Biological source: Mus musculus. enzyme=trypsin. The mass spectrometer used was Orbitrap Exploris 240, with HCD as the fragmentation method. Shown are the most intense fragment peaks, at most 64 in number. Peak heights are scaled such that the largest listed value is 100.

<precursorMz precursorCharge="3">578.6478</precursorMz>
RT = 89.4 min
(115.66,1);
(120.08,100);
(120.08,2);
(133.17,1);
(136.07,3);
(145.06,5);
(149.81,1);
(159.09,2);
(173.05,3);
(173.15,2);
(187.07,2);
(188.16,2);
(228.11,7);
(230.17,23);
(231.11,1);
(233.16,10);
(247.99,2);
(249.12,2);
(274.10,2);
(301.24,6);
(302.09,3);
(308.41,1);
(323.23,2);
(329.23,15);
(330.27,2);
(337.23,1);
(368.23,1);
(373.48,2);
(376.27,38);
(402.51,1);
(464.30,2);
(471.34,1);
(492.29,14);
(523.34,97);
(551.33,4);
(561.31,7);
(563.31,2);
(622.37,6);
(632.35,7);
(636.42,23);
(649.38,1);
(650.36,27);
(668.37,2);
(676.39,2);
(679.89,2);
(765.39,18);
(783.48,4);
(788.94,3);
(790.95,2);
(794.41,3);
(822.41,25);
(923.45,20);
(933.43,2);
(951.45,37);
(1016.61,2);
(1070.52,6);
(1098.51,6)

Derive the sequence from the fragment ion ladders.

Neutral precursor mass: 1732.922 Da, from m/z 578.6478 at charge 3+.

y ladder from the C-terminus, baseline water + proton = 19.018:
y1 376.27: +357.25 = K(+229.16)
y2 523.34: +147.07 = F
y3 636.42: +113.08 = L/I
y4 783.48: +147.06 = F
Spacing between the final y ion and MH+: 950.45 = a stretch of undetermined residues

b ladder, starting at 1.007 for a proton, read from the N-terminus:
b1 329.23: +328.22 = V with the terminal +229.16
b2 492.29: +163.06 = Y
b4 650.36: +158.07 = possibly A + S, or G + T
b5 765.39: +115.03 = D
b6 822.41: +57.02 = G
b7 951.45: +129.04 = E
b8 1098.51: +147.06 = F
How far from the last b ion to MH+ minus water? 617.41 = a stretch of undetermined residues

Putting the steps together: [+229.1629]-VY<158.07>DGEFLFK[+229.1629]. This is not a full sequence. Read L as L or I.

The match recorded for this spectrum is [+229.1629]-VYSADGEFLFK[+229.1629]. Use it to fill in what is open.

- SA: calculated 158.069, observed 158.07
The peptide's calculated mass is 1732.944 Da.

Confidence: 99%
Assigned peaks: 120.08 (imm(F)), 136.07 (imm(Y)), 145.06 (int. DG-CO), 173.05 (int. DG), 187.07 (int. AD), 230.17 (cleaved tag), 274.10 (int. SAD), 301.24 (a1), 302.09 (int. DGE), 329.23 (b1), 376.27 (y1), 464.30 (a2), 492.29 (b2), 523.34 (y2), 551.33 (a3), 561.31 (b3-H2O), 622.37 (a4), 632.35 (b4-H2O), 636.42 (y3), 650.36 (b4), 765.39 (b5), 783.48 (y4), 794.41 (a6), 822.41 (b6), 923.45 (a7), 933.43 (b7-H2O), 951.45 (b7), 1070.52 (a8), 1098.51 (b8)